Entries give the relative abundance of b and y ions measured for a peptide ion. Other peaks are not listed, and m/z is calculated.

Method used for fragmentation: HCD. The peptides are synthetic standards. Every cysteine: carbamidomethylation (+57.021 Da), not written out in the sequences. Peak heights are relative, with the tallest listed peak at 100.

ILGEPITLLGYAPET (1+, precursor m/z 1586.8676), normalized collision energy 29
227.175 8 b2
284.197 6 b3
346.161 49 y3
413.239 22 b4
417.198 16 y4
510.292 21 b5
580.261 1 y5
623.376 20 b6
724.424 88 b7
750.367 12 y7
837.508 100 b8
863.451 5 y8
950.592 42 b9
964.499 5 y9
1007.614 31 b10
1170.677 32 b11
1174.635 10 y11
1241.714 47 b12
1360.699 2 y13
1467.809 1 b14

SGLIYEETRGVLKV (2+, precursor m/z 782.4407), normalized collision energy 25
246.181 67 y2
258.145 100 b3
371.229 33 b4
653.872 33 y11++
1193.652 67 y10
1205.616 67 b11
1318.700 67 b12

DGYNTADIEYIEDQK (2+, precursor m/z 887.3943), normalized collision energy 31
147.113 18 y1
173.056 8 b2
275.171 66 y2
336.119 34 b3
390.198 61 y3
450.162 16 b4
519.241 100 y4
551.210 21 b5
622.247 8 b6
632.325 63 y5
737.274 8 b7
795.388 76 y6
850.358 3 b8
924.431 76 y7
979.400 5 b9
1037.515 39 y8
1152.542 71 y9
1223.579 61 y10
1324.627 29 y11
1438.670 16 y12

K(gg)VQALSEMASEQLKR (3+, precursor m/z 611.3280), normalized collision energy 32
175.119 23 y1
272.682 3 y4++
303.214 11 y2
327.700 2 b5++
337.203 3 y5++
342.214 16 b2
371.216 5 b6++
380.719 16 y6++
416.238 17 y7++
416.298 13 y3
435.738 4 b7++
470.272 12 b3
481.758 20 y8++
501.258 2 b8++
541.309 20 b4
544.357 29 y4
546.279 5 y9++
589.795 24 y10++
646.337 15 y11++
654.393 19 b5
673.399 24 y5
681.856 24 y12++
741.425 11 b6
745.885 46 y13++
760.431 100 y6
795.419 15 y14++
831.468 98 y7
870.468 38 b7
962.509 52 y8
1001.508 7 b8
1072.546 3 b9
1091.551 18 y9
1178.583 41 y10
1291.667 13 y11
1362.705 8 y12

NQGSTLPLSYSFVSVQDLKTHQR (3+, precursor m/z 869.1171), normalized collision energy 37
175.119 46 y1
243.109 74 b2
300.130 20 b3
303.178 11 y2
440.236 22 y3
541.284 49 y4
606.328 9 y10++
669.379 30 y5
772.913 12 y13++
782.463 52 y6
897.490 17 y7
897.960 16 y15++
898.463 28 b9
1003.029 31 y17++
1025.549 45 y8
1124.617 23 y9
1211.649 100 y10
1310.718 37 y11
1457.786 24 y12
1544.818 35 y13
1707.881 17 y14
1794.913 8 y15

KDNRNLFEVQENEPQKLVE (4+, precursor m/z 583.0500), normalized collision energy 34
148.060 100 y1
244.129 6 b2
247.129 14 y2
357.213 39 y6++
371.204 3 b6++
421.735 1 y7++
444.738 11 b7++
488.308 8 y4
509.259 46 b8++
514.273 1 b4
539.594 7 b13+++
558.793 48 b9++
616.366 4 y5
622.823 29 b10++
628.316 2 b5
687.344 21 b11++
695.024 4 b17+++
713.419 31 y6
741.400 4 b6
744.365 14 b12++
794.896 3 y13++
808.887 18 b13++
842.462 1 y7
857.413 4 b14++
888.469 5 b7
921.442 12 b15++
956.505 2 y8
985.490 4 b16++
986.510 2 y16++
1017.511 9 b8
1116.580 7 b9
1244.638 1 b10

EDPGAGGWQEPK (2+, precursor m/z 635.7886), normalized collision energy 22
244.166 6 y2
245.077 3 b2
373.208 1 y3
470.188 4 b5
501.267 1 y4
513.754 100 y10++
571.267 2 y11++
744.367 3 y6
801.389 13 y7
872.426 2 y8
929.448 3 y9
1026.500 5 y10

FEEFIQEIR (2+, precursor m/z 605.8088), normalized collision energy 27
175.119 11 y1
277.118 100 b2
288.203 16 y2
329.698 3 y5++
403.232 2 y6++
406.161 42 b3
417.246 19 y3
467.753 2 y7++
532.275 2 y8++
545.304 55 y4
553.229 13 b4
658.388 39 y5
666.313 3 b5
805.457 40 y6
934.499 71 y7
1063.542 12 y8

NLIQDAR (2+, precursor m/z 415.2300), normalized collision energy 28
175.119 3 y1
228.134 30 b2
246.156 37 y2
301.666 5 y5++
341.218 11 b3
358.208 1 y6++
361.183 10 y3
489.242 55 y4
602.326 100 y5
715.410 4 y6

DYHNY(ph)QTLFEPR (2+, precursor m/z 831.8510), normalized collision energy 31
175.119 11 y1
272.172 100 y2
401.214 16 y3
416.156 40 b3
530.199 14 b4
548.283 20 y4
661.367 15 y5
692.806 95 y10++
762.414 19 y6
773.229 11 b5
774.338 29 y11++
890.473 19 y7
901.288 7 b6
1002.335 3 b7
1115.419 6 b8
1133.503 25 y8
1247.546 62 y9
1262.488 7 b9
1384.604 1 y10
1391.530 9 b10